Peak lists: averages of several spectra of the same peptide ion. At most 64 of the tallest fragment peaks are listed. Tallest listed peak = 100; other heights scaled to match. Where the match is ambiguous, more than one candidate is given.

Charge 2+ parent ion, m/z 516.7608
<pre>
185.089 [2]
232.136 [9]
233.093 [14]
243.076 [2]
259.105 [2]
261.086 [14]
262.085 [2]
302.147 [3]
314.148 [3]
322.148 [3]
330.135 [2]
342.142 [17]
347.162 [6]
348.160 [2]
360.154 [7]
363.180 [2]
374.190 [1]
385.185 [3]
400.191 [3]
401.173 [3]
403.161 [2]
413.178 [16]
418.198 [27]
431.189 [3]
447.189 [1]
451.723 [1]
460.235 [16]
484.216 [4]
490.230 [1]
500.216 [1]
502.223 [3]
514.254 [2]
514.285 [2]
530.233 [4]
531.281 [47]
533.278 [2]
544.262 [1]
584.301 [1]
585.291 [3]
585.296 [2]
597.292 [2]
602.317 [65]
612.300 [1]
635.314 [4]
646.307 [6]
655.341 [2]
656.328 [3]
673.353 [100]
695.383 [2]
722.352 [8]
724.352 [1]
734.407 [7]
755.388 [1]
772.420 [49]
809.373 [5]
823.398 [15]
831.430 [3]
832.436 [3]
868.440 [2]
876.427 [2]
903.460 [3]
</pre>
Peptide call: EMVAALADGR (confidence 0.99)
Elemental formula: C42H73N13O15S
Theoretical neutral mass: 1031.5070 Da
Share of listed intensity explained: 79%
Peak identities: y2 (232.136); y3 (347.162); y4 (418.198); y5 (531.281); y6 (602.317); y7 (673.353); y8 (772.420); y9 (903.460); b2 (261.086); b3 (360.154); b4 (431.189); b5 (502.223); y3-NH3 (330.135); y4-H2O (400.191); y4-NH3 (401.173); y5-NH3 (514.254); y6-H2O (584.301); y6-NH3 (585.296); y7-H2O (655.341); y7-NH3 (656.328); y8-NH3 (755.388); b2-H2O (243.076); b3-H2O (342.142); b4-H2O (413.178); b5-H2O (484.216); b6-H2O (597.292); a2 (233.093); internal MVA (302.147); b2 M+1 (262.085); y3 M+1 (348.160)

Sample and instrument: The specimen is from Zea mays. Fragmentation = CID.